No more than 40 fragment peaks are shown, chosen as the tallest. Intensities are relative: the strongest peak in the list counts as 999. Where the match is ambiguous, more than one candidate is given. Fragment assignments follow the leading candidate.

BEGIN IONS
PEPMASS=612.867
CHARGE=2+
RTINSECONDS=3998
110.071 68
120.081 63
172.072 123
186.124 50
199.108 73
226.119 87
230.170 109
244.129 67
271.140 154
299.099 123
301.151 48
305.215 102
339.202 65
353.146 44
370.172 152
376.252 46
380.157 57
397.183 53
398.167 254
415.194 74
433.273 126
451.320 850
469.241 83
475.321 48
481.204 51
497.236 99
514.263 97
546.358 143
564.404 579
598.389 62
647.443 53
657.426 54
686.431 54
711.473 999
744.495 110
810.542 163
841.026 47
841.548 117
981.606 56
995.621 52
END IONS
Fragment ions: 451.320 y(1)+; 564.404 y(2)+; 711.473 y(3)+; 810.542 y(4)+; 981.606 y(6)+; 244.129 b(3)+; 301.151 b(4)+; 415.194 b(5)+; 514.263 b(6)+; 226.119 b(3)-H2O+; 397.183 b(5)-H2O+; 398.167 b(5)-NH3+; 497.236 b(6)-NH3+; 172.072 internal GN; 271.140 internal VGN; 120.081 immonium F; 305.215 intact tag
Sequences that fit:
1. SGVGNVFIK[+304.2071] - near certain, 99%
Chemical formula: C50[13C]7H94N12[15N]2O15
Intensity explained: 68%
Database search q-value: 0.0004
Observed mass: 1223.719 Da
Order not fixed by the main ion series: S1-V3

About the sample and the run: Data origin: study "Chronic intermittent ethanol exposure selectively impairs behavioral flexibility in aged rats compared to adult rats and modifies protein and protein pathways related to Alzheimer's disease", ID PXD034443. Sampled organism(s): Rattus norvegicus. Experimental condition: material: hippocampus; time: young adult (8 weeks old at start); tmt mix: ethanol gavage and water gavage rats; fraction: 4. The protease here was trypsin. For these measurements the instrument was Q Exactive HF.